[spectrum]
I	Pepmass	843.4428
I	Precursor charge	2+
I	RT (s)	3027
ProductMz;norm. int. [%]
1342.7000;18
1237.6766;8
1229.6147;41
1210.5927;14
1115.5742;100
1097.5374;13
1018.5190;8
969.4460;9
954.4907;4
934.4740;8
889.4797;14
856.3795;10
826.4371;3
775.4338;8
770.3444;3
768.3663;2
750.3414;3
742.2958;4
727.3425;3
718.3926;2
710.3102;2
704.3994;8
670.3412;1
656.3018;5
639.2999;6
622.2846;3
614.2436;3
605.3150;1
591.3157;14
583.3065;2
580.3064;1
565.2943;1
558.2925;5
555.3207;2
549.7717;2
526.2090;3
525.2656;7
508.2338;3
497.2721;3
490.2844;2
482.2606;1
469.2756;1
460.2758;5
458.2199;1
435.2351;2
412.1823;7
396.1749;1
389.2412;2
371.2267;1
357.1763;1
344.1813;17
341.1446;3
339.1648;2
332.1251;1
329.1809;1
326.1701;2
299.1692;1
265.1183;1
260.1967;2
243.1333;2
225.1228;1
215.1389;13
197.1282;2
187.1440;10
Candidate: TLEINPENAIMAELK
Probability: 0.99
Mods: none; Chemical formula: C73H124N18O25S; Share of listed intensity explained: 70%; Bonds covered: 12 of 14; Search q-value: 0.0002; Protein match: Histidine kinase/HSP90-like ATPase domain-containing protein (PPAR00522_LOCUS4329, A0A7S0YC02); Measured neutral mass: 1684.871 Da
Matched peaks: y2 = 260.1967, y3 = 389.2412, y4 = 460.2758, y5 = 591.3157, y6 = 704.3994, y7 = 775.4338, y8 = 889.4797, y9 = 1018.5190, y10 = 1115.5742, y10 2+ = 558.2925, y11 = 1229.6147, y12 = 1342.7000, b2 = 215.1389, b3 = 344.1813, y3-H2O = 371.2267, y10-NH3 2+ = 549.7717, b2-H2O = 197.1282, b3-H2O = 326.1701, a2 = 187.1440, internal LE-H2O = 225.1228, internal LE = 243.1333, internal NAI = 299.1692, internal MAE = 332.1251, internal EIN-H2O = 339.1648, internal NPE = 341.1446, internal EIN = 357.1763, internal PENA = 412.1823, internal PENAI = 525.2656, internal PENAIM = 656.3018

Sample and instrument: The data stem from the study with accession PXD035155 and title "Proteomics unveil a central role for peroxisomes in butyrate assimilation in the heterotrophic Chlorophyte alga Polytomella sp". Source organism: Polytomella sp. SAG 198.80. Sample conditions: strain: SAG 198.80; material: cells; medium: HBP medium with butyrate (1 gC/L); time: exponential growth phase. enzyme=trypsin. The instrument in this experiment was Q Exactive HF.